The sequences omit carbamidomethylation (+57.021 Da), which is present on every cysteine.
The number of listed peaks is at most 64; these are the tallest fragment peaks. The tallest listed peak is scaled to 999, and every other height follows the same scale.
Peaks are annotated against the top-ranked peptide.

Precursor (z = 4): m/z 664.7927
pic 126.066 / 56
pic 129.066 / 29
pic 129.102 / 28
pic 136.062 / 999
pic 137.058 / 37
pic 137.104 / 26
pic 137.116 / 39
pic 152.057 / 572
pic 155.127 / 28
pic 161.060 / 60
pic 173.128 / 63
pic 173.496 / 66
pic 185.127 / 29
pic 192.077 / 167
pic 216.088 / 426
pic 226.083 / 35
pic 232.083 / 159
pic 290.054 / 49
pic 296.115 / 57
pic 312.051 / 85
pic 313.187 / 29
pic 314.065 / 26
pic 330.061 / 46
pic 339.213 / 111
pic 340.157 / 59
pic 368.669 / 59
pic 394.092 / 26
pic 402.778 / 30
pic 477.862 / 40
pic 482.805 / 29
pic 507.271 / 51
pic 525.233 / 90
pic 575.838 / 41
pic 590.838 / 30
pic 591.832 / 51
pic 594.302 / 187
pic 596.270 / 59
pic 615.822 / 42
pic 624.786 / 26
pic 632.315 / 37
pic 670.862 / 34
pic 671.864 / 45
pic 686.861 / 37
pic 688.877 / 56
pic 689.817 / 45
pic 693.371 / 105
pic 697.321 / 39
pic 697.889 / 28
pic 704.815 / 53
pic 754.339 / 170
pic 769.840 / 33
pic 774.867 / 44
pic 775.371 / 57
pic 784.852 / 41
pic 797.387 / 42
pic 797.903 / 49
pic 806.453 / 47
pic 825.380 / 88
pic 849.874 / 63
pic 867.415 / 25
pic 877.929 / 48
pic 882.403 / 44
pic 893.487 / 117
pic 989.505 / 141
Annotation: 185.13 y1 +R[Label:13C(6)15N(4)], 313.19 y2 +Q, 507.27 y4 +GH, 594.30 y5 +S, 693.37 y6 +V, 806.45 y7 +L, 893.49 y8 +S, 525.23 b4, 596.27 b5 +A, 697.32 b6 +T, 754.34 b7 +G, 825.38 b8 +A, 882.40 b9 +G, 774.87 y14-H3PO4^2+, 867.42 y16-H3PO4^2+, 340.16 b6-H2O^2+, 368.67 b7-H2O^2+, 797.39 a8, 775.37 y14-H3PO4^2+ isotope
Hits:
- R[Label:13C(6)15N(4)]QDDATGAGQDS[Phospho]ENEVSLVSGHQR[Label:13C(6)15N(4)] (0.95)
PTMs: a heavy SILAC label on R1, phosphorylation on S12 and a heavy SILAC label on R24
Formula: C88[13C]12H163N28[15N]8O46P
Calculated monoisotopic mass: 2655.1425 Da
Error: -0.3 ppm
Intensity explained: 24%
From protein: Ankyrin-1 (ANK1, P16157)

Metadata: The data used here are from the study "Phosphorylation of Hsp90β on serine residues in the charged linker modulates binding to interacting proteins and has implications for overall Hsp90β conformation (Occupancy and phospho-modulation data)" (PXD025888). The biological source of the sample is Homo sapiens. Source instrument: Orbitrap Fusion.